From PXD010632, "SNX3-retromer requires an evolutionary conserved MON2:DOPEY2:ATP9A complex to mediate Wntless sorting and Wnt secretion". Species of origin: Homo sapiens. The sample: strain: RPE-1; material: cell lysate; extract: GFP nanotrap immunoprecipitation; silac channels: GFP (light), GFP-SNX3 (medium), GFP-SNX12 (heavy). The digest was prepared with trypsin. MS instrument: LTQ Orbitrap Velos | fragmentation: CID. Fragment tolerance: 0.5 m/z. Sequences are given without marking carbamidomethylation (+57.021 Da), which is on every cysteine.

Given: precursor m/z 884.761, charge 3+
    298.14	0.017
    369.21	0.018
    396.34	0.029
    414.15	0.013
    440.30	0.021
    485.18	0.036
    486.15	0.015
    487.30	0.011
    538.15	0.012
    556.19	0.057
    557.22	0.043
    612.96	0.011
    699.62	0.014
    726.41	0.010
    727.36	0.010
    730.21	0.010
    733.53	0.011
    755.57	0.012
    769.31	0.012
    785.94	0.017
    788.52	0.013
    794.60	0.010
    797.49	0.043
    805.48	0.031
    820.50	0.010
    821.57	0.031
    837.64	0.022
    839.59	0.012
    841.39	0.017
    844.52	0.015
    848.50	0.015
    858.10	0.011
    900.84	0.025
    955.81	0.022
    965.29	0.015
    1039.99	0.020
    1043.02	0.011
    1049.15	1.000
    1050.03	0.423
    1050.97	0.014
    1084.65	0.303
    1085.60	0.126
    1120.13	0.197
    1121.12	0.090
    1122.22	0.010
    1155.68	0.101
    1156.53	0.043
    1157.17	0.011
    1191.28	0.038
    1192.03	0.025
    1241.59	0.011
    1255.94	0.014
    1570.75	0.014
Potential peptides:
1. AAEAAAAPAESAAPAAGEEPSK[Label:13C(6)15N(2)]EEGEPK[Label:13C(6)15N(2)] (confidence 0.90)
Modified residues: a heavy SILAC label on K22 and a heavy SILAC label on K28; Elemental formula: C98[13C]12H174N26[15N]4O45; Calculated mass: 2651.2533 Da; Explained intensity: 61%; Bond coverage: 8 of 27; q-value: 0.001; Measured neutral mass: 2651.261 Da; Residues whose order the peaks leave open: P8-E10, S11-A12, A13-K28
Fragment ions:
- y16^2, 821.57
- y18^2, 900.84
- y21^2, 1049.15
- y22^2, 1084.65
- y23^2, 1120.13
- y24^2, 1155.68
- y25^2, 1191.28
- y26^3, 837.64
- b6, 485.18
- b7, 556.19
- y19-18^2, 955.81
- y21-18^2, 1039.99
- b5-18, 396.34
- b6 isotope, 486.15